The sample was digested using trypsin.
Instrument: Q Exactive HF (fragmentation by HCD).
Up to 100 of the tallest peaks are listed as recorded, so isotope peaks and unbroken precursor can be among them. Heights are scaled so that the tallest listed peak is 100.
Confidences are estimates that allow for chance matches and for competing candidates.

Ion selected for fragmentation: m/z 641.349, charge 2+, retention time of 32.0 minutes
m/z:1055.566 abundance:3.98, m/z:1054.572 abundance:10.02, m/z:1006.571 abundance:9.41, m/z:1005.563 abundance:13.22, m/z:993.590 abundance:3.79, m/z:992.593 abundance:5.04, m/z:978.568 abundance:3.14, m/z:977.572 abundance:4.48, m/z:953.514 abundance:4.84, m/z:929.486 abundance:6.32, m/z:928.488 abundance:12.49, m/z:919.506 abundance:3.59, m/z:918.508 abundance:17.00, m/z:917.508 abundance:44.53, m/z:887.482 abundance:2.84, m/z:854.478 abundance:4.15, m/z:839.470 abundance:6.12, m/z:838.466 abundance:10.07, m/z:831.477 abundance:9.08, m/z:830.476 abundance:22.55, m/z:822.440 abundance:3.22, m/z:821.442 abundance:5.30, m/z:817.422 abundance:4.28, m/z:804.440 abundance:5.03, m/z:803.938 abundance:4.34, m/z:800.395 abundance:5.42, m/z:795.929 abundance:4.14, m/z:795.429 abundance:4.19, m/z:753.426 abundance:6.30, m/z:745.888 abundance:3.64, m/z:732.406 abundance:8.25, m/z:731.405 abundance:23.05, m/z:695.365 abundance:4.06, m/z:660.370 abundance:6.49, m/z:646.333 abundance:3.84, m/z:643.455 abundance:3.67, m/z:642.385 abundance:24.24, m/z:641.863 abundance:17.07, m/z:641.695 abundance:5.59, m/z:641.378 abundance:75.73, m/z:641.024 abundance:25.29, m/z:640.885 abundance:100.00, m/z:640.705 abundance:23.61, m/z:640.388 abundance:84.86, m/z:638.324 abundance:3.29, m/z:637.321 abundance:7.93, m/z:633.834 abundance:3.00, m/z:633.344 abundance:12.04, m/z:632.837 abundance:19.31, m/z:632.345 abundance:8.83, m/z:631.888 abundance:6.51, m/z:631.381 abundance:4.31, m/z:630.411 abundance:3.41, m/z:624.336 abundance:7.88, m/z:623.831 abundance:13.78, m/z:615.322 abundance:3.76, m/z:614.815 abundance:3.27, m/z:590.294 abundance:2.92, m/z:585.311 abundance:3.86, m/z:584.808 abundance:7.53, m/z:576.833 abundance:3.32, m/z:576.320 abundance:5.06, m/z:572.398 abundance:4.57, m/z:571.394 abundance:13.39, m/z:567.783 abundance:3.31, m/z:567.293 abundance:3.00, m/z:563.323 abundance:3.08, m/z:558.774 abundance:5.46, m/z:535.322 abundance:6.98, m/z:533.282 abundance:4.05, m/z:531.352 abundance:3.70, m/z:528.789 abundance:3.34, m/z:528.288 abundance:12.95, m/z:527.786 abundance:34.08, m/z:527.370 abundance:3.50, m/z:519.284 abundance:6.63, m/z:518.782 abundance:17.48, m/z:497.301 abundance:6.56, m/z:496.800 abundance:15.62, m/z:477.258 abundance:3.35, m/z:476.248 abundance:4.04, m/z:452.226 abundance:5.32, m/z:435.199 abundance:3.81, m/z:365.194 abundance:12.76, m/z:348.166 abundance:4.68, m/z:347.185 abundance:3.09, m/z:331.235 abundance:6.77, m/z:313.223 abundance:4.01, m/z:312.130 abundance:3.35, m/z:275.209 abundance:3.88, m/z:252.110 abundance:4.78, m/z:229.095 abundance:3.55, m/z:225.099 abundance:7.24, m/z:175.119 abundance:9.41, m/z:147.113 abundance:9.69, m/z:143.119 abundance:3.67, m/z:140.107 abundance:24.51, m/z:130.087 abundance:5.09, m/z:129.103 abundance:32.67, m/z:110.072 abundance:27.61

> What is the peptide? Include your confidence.
LNHSVAK[Propionyl]ETAR [90%]

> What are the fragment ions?
imm(H)	110.072
y1	175.119
int. HS	225.099
int. NH	252.110
b3-18	347.185
b3-17	348.166
b3	365.194
b4-17	435.199
b4	452.226
y4	476.248
y9^2	527.786
y9^2 13C	528.288
y9^2 13C2	528.789
b5-18	533.282
y10^2	584.808
y10^2 13C	585.311
prec-18^2	632.345
prec-17^2	632.837
prec-17^2 13C	633.344
y5	660.370
y6	731.405
y6 13C	732.406
y7	830.476
y7 13C	831.477
y8	917.508
y8 13C	918.508
y8 13C2	919.506
y9	1054.572
y9 13C	1055.566

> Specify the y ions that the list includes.
y1, y4, y5, y6, y7, y8, y9 and y10.

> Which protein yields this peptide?
SNARE-associated protein Snapin (SNAPIN, O95295), residues 109 to 119.

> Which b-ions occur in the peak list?
b3 and b4.